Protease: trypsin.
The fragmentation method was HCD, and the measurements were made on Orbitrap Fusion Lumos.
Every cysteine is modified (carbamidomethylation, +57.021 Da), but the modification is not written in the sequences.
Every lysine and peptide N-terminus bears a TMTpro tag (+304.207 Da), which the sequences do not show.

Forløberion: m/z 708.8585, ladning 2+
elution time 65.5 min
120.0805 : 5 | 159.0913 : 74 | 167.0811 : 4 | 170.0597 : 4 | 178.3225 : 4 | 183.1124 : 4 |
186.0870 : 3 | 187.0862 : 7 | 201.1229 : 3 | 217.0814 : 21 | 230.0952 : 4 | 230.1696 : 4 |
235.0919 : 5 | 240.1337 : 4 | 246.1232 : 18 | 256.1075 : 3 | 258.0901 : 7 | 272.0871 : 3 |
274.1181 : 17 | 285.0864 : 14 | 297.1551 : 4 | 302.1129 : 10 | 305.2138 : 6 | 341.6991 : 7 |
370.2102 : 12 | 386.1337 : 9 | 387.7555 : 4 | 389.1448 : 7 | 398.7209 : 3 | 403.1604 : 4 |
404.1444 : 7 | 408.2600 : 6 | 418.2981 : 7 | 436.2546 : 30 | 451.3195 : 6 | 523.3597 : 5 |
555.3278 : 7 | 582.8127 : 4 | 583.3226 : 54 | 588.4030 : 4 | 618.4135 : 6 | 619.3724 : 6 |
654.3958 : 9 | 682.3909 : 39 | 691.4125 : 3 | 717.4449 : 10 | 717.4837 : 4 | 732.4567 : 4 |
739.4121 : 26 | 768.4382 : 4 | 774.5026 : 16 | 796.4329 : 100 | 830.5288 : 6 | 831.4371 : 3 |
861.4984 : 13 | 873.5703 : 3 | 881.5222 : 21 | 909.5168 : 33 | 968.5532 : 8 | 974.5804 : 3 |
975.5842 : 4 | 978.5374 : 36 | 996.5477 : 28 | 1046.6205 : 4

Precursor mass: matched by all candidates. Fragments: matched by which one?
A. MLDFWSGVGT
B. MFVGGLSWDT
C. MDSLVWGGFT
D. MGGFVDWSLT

MFVGGLSWDT (B). Count of matched b and y ions: 1 for A, 8 for B, 1 for C and 2 for D.

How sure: secure, 99%
Explained peaks: 120.08 F immonium; 159.09 W immonium; 183.11 internal LS-H2O; 201.12 internal LS; 217.08 y2-H2O; 235.09 y2; 246.12 internal SW-CO; 256.11 internal SW-H2O; 274.12 internal SW; 302.11 internal WD; 305.21 whole tag; 389.14 internal SWD; 403.16 y3-H2O; 408.26 a1; 436.25 b1; 555.33 a2; 583.32 b2; 654.40 a3; 682.39 b3; 739.41 b4; 768.44 a5; 796.43 b5; 881.52 a6; 909.52 b6; 968.55 a7; 978.54 b7-H2O; 996.55 b7